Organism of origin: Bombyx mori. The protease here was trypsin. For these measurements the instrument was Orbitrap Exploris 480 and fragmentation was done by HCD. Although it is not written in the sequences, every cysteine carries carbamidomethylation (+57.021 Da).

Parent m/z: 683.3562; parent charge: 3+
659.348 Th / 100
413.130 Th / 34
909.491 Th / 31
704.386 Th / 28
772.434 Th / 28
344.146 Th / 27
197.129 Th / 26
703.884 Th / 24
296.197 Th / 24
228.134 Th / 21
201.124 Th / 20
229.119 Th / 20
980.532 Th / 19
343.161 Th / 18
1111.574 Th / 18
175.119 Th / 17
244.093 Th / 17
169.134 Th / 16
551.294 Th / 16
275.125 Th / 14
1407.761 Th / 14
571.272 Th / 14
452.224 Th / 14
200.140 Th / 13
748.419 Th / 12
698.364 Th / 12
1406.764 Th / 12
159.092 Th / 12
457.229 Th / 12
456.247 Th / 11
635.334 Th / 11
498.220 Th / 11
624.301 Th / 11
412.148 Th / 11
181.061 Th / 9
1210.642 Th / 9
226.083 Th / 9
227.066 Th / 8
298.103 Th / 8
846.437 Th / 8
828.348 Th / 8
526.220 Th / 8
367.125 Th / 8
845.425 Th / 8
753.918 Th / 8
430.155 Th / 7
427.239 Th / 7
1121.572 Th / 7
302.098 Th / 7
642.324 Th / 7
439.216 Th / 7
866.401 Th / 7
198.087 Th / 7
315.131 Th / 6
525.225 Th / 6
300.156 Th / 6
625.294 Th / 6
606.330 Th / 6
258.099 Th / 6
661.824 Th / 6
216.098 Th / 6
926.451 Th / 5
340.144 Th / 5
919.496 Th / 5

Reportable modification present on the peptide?
The answer is no.

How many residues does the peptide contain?
20 residues in total.

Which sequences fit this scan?
QDADIVPVVMAHLPAGTSAR, 99%

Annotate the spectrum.
169.134 internal VP-CO, 175.119 y1, 197.129 internal VP, 201.124 internal DI-CO, 216.098 a2, 226.083 b2-H2O, 227.066 b2-NH3, 229.119 internal DI, 244.093 b2, 296.197 internal VPV, 298.103 b3-NH3, 300.156 internal ADI, 302.098 internal DAD, 315.131 b3, 340.144 internal MAH, 412.148 b4-H2O, 413.130 b4-NH3, 427.239 internal PVVM, 430.155 b4, 439.216 internal VMAH, 526.220 b5-NH3, 624.301 b6-H2O, 635.334 internal PVVMAH, 642.324 y7-NH3, 659.348 y7, 703.884 y14++, 704.386 y14++ isotope, 772.434 y8, 909.491 y9, 919.496 b9-H2O, 980.532 y10, 1111.574 y11, 1121.572 b11-H2O, 1210.642 y12, 1406.764 y14, 1407.761 y14 isotope